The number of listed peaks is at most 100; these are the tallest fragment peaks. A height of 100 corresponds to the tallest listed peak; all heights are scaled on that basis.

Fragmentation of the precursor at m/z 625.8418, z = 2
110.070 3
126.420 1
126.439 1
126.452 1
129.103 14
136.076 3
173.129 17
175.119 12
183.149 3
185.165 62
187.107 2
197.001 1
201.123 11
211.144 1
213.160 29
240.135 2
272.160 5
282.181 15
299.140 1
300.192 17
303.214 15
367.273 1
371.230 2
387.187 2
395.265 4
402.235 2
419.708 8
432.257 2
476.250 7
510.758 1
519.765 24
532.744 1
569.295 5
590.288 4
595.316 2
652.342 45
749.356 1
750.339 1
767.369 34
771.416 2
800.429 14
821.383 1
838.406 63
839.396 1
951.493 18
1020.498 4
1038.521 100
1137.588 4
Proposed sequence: LVSLADGYEKR (0.99)
Modified residues: none | Precursor error: +1.9 ppm | Explained intensity: 90% | Protein match: MPN domain-containing protein (SMACR_01502, A0A8S8ZL55) | Order taken from the database: none
Marked peaks: 175.119 y1, 303.214 y2, 432.257 y3, 595.316 y4, 652.342 y5, 767.369 y6, 838.406 y7, 419.708 y7^2, 951.493 y8, 476.250 y8^2, 1038.521 y9, 519.765 y9^2, 1137.588 y10, 569.295 y10^2, 213.160 b2, 300.192 b3, 749.356 y6-H2O, 750.339 y6-NH3, 821.383 y7-NH3, 510.758 y9-H2O^2, 282.181 b3-H2O, 395.265 b4-H2O, 185.165 a2, 173.129 int SL-CO, 187.107 int VS, 201.123 int SL, 272.160 int SLA, 371.230 int VSLA, 387.187 int SLAD, 136.076 imm Y

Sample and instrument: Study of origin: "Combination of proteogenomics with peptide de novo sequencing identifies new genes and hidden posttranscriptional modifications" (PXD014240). Sample species: Sordaria macrospora. Mycelium ground in liquid nitrogen, buffer extraction, ethanol precipitation, trypsin or GluC digestion; fractionated peptides on Ultimate 3000 nanoLC with Q Exactive HF, or unfractionated on Orbitrap Fusion Lumos for label-free quantification and PRM; PEAKS searches. Conditions of this sample: strain: R19027 (wild type); genotype: wild type; genome: PRJNA391581; material: mycelium; time: 7 days; medium: BMM liquid medium; method: trypsin digestion, pH 8. Digestion protease: trypsin.